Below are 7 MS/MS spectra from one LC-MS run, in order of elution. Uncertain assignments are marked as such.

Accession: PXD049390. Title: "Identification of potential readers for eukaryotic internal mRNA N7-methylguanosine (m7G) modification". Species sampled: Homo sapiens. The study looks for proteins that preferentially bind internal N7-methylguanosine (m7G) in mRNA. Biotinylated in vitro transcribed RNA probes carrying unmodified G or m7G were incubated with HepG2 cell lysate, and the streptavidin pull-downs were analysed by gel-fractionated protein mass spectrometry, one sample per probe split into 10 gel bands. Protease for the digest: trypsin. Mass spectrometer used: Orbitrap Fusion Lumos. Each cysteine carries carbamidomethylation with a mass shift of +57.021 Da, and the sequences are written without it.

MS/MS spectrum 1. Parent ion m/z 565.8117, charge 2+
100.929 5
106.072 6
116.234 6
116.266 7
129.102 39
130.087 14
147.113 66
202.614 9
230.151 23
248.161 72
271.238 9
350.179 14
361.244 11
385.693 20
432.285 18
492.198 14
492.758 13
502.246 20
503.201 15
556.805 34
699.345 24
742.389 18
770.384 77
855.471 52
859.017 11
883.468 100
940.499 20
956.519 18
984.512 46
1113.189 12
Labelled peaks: 147.113 y1, 248.161 y2, 361.244 y3, 432.285 y4, 699.345 b6, 350.179 b6++, 770.384 b7, 385.693 b7++, 883.468 b8, 984.512 b9, 492.758 b9++, 129.102 y1-H2O, 130.087 y1-NH3, 230.151 y2-H2O, 742.389 a7, 855.471 a8, 956.519 a9, 556.805 parent-H2O++
Candidate: LNRDAEALTK, 90%
Theoretical neutral mass: 1129.6091 Da; Protein's organism: Homo sapiens; Stretches of unproven order: L1-E6

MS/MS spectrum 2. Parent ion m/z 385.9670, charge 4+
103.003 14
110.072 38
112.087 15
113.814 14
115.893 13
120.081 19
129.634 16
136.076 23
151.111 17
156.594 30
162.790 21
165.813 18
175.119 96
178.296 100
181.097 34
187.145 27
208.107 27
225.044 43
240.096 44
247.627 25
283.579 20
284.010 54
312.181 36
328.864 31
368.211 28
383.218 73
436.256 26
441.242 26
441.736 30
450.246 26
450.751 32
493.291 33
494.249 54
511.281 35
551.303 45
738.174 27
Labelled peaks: 175.119 y1, 312.181 y2, 156.594 y2++, 383.218 y3, 511.281 y4, 551.303 y9++, 494.249 y4-NH3, 247.627 y4-NH3++, 208.107 b2-H2O, 450.246 b8-H2O++, 110.072 imm H, 112.087 imm R-NH3
Candidate: QPTLHRPSIQAHR, 90%
Theoretical neutral mass: 1539.8382 Da; Protein's organism: Homo sapiens; Stretches of unproven order: Q1-L4, H5-I9

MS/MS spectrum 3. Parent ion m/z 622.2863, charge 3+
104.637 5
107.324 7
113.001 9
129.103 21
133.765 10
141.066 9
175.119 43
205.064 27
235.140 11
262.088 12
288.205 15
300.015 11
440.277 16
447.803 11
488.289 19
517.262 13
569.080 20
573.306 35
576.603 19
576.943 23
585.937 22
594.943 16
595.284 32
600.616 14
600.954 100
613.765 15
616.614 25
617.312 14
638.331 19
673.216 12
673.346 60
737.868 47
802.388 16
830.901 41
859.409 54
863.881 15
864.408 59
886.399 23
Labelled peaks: 175.119 y1, 440.277 y3, 573.306 y8++, 673.346 y10++, 737.868 y11++, 802.388 y12++, 830.901 y13++, 859.409 y14++, 205.064 b2, 262.088 b3, 141.066 b2-CH4SO, 600.954 parent-CH4SO+++, 616.614 parent-NH3+++
Candidate: M[+15.9949]GGEEAEIRFCEHKR, 99%
Theoretical neutral mass: 1863.8356 Da; Protein's organism: Homo sapiens; Stretches of unproven order: A6-E7, I8-E12, H13-K14

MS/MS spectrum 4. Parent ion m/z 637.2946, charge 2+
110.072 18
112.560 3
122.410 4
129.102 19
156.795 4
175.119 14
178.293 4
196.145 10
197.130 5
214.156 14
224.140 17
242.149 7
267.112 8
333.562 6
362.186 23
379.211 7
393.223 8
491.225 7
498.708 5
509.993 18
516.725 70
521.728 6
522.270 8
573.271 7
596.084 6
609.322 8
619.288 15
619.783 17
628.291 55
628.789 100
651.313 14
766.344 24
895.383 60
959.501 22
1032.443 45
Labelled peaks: 175.119 y1, 393.223 y3, 522.270 y4, 651.313 y5, 766.344 y6, 895.383 y7, 1032.443 y8, 516.725 y8++, 573.271 y9++, 242.149 b2, 379.211 b3, 224.140 b2-H2O, 362.186 b3-NH3, 491.225 b4-NH3, 214.156 a2, 628.291 parent-H2O++, 628.789 parent-NH3++, 267.112 internal HE, 110.072 imm H
Candidate: QLHEDEEFAR, 99%
Theoretical neutral mass: 1272.5735 Da; Protein's organism: Homo sapiens; Stretches of unproven order: F8-A9

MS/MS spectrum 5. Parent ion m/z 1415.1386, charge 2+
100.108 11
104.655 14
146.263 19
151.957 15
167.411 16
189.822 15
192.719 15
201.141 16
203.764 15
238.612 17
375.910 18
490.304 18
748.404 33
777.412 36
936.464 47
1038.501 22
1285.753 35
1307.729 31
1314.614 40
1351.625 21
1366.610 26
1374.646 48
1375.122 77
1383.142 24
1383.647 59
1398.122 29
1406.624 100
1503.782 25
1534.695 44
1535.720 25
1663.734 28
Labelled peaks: 490.304 y4, 748.404 y7, 936.464 y9, 1314.614 y12, 1534.695 y14, 1663.734 y15, 1383.142 parent-CH4SO++, 1406.624 parent-NH3++, 1383.647 parent-CH4SO++ isotope
Candidate: QKFM[+15.9949]CEVQVEGYNYTGMGNSTNKK, 90%
Theoretical neutral mass: 2828.2568 Da; Protein's organism: Homo sapiens; Stretches of unproven order: Q1-V9, G11-Y12, N13-T15, G16-M17, G18-S20, T21-K24

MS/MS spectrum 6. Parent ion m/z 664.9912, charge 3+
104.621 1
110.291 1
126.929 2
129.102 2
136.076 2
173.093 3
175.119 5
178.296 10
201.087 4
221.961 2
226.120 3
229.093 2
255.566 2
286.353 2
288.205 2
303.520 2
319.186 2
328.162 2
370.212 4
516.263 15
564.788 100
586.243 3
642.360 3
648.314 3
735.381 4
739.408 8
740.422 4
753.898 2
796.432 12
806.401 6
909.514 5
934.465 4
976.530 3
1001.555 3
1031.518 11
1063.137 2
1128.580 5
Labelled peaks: 175.119 y1, 288.205 y2, 642.360 y5, 739.408 y6, 370.212 y6++, 796.432 y7, 909.514 y8, 753.898 y14++, 648.314 y12-NH3++
Candidate: GM[+15.9949]QGPPPQGSMLGPPQELR, 75%; alternatively GMQGPPPQGSM[+15.9949]LGPPQELR, 15%
Protein's organism: Homo sapiens

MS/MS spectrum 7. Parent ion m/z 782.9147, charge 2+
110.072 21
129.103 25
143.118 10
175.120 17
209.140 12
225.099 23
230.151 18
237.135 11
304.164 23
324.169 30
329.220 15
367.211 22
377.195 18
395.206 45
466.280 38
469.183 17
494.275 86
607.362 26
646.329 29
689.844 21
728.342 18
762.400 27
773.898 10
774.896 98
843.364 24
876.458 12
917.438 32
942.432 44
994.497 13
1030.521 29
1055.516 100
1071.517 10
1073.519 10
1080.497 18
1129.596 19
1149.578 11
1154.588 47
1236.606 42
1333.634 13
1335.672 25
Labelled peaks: 175.120 y1, 876.458 y7, 1149.578 y9, 1236.606 y10, 1335.672 y11, 230.151 b2, 329.220 b3
Candidate: TKVSCLETVWVSR, 90%
Theoretical neutral mass: 1563.8079 Da; Protein's organism: Homo sapiens; Stretches of unproven order: T1-K2, C5-L6, E7-S12